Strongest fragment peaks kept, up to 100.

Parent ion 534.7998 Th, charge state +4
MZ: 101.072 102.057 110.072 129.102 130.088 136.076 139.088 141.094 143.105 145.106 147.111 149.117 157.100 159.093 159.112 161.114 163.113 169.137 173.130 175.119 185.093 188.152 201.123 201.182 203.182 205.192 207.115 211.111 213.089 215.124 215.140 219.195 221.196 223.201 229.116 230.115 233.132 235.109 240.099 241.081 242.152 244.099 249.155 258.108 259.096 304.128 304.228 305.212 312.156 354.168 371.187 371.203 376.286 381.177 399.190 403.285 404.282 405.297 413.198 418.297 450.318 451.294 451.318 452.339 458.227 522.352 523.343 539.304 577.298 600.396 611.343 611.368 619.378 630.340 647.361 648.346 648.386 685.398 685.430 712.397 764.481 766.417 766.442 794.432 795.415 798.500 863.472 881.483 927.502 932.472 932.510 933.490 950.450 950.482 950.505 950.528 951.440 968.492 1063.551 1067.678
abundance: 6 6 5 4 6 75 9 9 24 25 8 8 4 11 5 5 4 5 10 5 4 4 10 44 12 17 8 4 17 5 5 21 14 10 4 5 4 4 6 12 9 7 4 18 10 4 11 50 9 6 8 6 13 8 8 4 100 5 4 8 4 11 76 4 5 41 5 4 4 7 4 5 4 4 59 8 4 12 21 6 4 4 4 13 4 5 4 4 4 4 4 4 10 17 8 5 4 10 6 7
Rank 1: [iTRAQ8plex]-VENFSSIQELYAK[iTRAQ8plex] 99%
Mods: an iTRAQ 8-plex tag on the N-terminus and an iTRAQ 8-plex tag on K13
Molecular formula: C83[13C]14H154N22[15N]2O29
Calculated monoisotopic mass: 2135.1724 Da
Backbone bonds with an ion: 9 of 12
Protein match: PDZ domain-containing protein (GIPC2, A0ABI7XIZ9)
Order not shown by the fragments: E2-N3, I7-E9
Assignments: 451.318: y1 | 522.352: y2 | 685.430: y3 | 798.500: y4 | 404.282: b1 | 647.361: b3 | 794.432: b4 | 881.483: b5 | 968.492: b6 | 630.340: b3-NH3 | 863.472: b5-H2O | 950.482: b6-H2O | 376.286: a1 | 619.378: a3 | 766.442: a4 | 101.072: Q immonium | 136.076: Y immonium | 305.212: whole tag

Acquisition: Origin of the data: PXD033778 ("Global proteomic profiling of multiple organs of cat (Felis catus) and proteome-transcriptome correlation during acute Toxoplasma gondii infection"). The specimen is from Felis catus. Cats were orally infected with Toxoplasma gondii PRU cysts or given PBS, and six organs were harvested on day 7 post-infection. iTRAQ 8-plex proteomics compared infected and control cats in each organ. Recorded for this sample: time: 7 days post-infection. Cleavage enzyme: trypsin. Run on TripleTOF 5600.